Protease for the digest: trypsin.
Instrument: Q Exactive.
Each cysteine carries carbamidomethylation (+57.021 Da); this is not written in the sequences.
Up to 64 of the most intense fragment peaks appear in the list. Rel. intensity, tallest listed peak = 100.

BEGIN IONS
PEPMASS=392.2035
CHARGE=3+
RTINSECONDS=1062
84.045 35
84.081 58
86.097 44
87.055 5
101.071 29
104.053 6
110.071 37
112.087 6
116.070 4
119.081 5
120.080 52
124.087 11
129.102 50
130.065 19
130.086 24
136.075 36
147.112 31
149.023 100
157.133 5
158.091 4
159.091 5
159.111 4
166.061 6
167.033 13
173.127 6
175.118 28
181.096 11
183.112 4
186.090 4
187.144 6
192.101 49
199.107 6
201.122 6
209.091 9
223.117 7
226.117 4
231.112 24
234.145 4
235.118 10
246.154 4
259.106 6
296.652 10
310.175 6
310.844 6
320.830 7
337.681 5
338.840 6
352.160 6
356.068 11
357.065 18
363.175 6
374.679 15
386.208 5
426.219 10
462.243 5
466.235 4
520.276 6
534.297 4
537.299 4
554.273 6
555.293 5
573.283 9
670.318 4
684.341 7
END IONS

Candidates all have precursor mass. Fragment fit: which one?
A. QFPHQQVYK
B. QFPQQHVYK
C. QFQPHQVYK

(C)

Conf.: 99%
Labelled peaks: imm. Q-NH3 (84.045); imm. K-NH3 (84.081); a1+ (101.071); imm. H (110.071); imm. F (120.080); y1-H2O+ (129.102); y1-NH3+ (130.086); imm. Y (136.075); y1+ (147.112); b2-NH3+ (259.106); y2+ (310.175); y5++ (337.681); int QPH (363.175); b6-H2O++ (374.679); y6++ (386.208); int PHQV (462.243); y4-NH3+ (520.276); y4+ (537.299)